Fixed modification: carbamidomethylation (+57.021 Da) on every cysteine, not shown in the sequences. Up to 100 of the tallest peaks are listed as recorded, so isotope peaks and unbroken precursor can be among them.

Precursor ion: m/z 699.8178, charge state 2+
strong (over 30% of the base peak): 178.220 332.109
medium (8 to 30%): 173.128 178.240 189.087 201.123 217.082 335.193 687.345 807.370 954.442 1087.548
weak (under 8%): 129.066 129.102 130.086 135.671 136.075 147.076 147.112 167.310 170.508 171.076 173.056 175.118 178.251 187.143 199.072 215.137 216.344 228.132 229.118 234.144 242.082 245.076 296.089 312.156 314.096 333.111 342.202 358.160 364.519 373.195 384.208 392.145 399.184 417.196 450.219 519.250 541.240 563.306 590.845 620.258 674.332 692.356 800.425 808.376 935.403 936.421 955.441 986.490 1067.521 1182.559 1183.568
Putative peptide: TDDLFDELDTSK - 99%
Molecular formula: C59H91N13O26 | Intensity explained: 43% | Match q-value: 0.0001
Explained peaks:
129.102  y1-H2O
130.086  y1-NH3
147.112  y1
189.087  a2
199.072  b2-H2O
217.082  b2
234.144  y2
314.096  b3-H2O
332.109  b3
333.111  b3 isotope
335.193  y3
358.160  int DEL
392.145  int FDE
417.196  int LDTS
450.219  y4
563.306  y5
674.332  y6-H2O
692.356  y6
807.370  y7
808.376  y7 isotope
936.421  y8-H2O
954.442  y8
955.441  y8 isotope
1067.521  y9
1182.559  y10
1183.568  y10 isotope

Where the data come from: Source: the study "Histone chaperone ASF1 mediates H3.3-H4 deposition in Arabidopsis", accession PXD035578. Species of origin: Arabidopsis thaliana. The sample: strain: Col-0; method: IP-MS, 140 min gradient, Orbitrap. Digestion was done with trypsin. Method used for fragmentation: HCD.